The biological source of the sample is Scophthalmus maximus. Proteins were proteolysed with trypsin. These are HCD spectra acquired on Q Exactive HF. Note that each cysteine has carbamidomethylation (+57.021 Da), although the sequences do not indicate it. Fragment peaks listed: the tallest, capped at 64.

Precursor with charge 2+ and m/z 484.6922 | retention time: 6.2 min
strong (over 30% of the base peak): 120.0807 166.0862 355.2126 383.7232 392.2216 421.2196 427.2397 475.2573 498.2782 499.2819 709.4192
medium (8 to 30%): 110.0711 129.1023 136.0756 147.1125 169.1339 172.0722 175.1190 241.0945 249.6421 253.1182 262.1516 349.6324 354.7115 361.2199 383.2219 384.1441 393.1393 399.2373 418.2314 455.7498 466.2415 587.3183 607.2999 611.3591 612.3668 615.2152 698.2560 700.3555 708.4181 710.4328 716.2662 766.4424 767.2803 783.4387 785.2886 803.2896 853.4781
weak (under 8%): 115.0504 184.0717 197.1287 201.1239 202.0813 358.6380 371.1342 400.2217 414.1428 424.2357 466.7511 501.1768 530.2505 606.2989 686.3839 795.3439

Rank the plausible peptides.
* M(ox)EHSNTSF [99%]

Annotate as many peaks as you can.
110.0711 -> Imm-H | 120.0807 -> Imm-F | 166.0862 -> y1 | 253.1182 -> y2 | 349.6324 -> b6-H2O²⁺ | 358.6380 -> b6²⁺ | 414.1428 -> b3 | 501.1768 -> b4 | 615.2152 -> b5 | 698.2560 -> b6-H2O | 716.2662 -> b6 | 785.2886 -> b7-H2O | 803.2896 -> b7
Likely co-fragmented peptide: GGSGPLHVSR [z=2] - 115.0504 -> b2 | 175.1190 -> y1 | 202.0813 -> b3 | 262.1516 -> y2 | 361.2199 -> y3 | 498.2782 -> y4 | 606.2989 -> b7 | 611.3591 -> y5 | 708.4181 -> y6